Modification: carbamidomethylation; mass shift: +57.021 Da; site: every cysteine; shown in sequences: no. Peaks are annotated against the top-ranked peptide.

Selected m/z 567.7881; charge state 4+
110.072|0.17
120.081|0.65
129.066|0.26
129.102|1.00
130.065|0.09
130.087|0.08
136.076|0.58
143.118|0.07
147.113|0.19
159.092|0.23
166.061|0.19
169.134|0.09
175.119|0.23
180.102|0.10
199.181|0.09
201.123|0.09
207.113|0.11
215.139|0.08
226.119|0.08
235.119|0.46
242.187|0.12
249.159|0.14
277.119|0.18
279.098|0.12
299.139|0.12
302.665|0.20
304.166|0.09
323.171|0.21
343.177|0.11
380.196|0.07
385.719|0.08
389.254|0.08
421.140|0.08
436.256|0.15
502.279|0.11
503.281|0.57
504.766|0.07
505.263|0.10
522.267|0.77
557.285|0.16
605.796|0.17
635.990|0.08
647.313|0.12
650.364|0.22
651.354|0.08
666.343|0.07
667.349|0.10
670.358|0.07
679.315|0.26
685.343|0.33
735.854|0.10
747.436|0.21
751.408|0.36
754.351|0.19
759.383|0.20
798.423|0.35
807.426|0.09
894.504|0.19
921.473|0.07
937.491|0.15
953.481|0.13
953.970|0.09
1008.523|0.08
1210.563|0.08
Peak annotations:
| m/z | ion |
|---|---|
| 175.119 | y1 +R |
| 522.267 | y4 +PYS |
| 650.364 | y5 +K |
| 751.408 | y6 +T |
| 937.491 | y7 +W |
| 1008.523 | y8 +A |
| 504.766 | y8++ |
| 605.796 | y10++ +SD |
| 679.315 | y11++ +M[+15.9949] |
| 735.854 | y12++ +L |
| 953.481 | y16++ |
| 635.990 | y16+++ |
| 129.066 | b2 +GA |
| 226.119 | b3 +P |
| 557.285 | b6 +HPP |
| 685.343 | b7 +Q |
| 343.177 | b7++ |
| 798.423 | b8 +L |
| 647.313 | y11-CH4SO++ |
| 235.119 | int(PH) |
| 323.171 | int(PPQ) |
| 421.140 | int(M[+15.9949]SDA) |
| 436.256 | int(PPQL) |
| 110.072 | imm H |
| 136.076 | imm Y |
| 159.092 | imm W |
Suggested sequence: GAPHPPQLLM[+15.9949]SDAWTKPYSR
Conf.: 0.99
PTMs: oxidation on M10 | Formula: C102H154N28O29S | Intensity explained: 49% | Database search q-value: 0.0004 | Source protein: Glycine cleavage system P protein (LOC100845191, I1HQW3) | Location: 962-981 | Neutral mass: 2267.123 Da | Residues whose order the peaks leave open: G1-A2, S11-D12, P17-S19

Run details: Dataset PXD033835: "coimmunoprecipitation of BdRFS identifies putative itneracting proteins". Sample species: Brachypodium distachyon. The digest was prepared with trypsin. Measured on Q Exactive HF (HCD).